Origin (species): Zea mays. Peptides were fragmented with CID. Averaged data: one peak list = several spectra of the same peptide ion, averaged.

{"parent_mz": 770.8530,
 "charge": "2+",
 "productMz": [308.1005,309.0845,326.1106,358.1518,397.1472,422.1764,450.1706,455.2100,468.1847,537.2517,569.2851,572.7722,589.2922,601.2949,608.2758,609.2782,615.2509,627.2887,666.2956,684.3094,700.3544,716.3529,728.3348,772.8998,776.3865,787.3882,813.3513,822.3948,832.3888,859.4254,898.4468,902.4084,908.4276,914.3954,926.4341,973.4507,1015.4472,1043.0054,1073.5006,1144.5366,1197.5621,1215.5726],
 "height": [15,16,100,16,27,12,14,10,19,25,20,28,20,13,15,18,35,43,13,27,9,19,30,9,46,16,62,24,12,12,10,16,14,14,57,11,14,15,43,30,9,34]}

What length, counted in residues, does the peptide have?
The peptide has 14 residues.

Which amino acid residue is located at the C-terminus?
F, that is, phenylalanine.

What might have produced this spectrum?
1) LEDPATGELFAAC(+57.02)F, probability 99%

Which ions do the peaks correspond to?
y2-H2O at 308.1005, y2 at 326.1106, b3 at 358.1518, y3 at 397.1472, y4-H2O at 450.1706, b4 at 455.2100, y4 at 468.1847, internal-PATGEL at 569.2851, b6-H2O at 609.2782, y5 at 615.2509, b6 at 627.2887, b7-H2O at 666.2956, b7 at 684.3094, y6 at 728.3348, b8 at 813.3513, a9 at 898.4468, b9-H2O at 908.4276, y8 at 914.3954, b9 at 926.4341, y9 at 1015.4472, b10 at 1073.5006, b11 at 1144.5366, b12-H2O at 1197.5621, b12 at 1215.5726

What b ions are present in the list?
b3, b4, b6, b7, b8, b9, b10, b11 and b12.

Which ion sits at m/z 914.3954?
The peak at m/z 914.3954 is the ion y8, which here means the last 8 residues (GELFAACF), charge 1+.

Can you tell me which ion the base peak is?
m/z 326.1106, ion y2, the last 2 residues (CF), charge 1+.

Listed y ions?
y2, y3, y4, y5, y6, y8 and y9.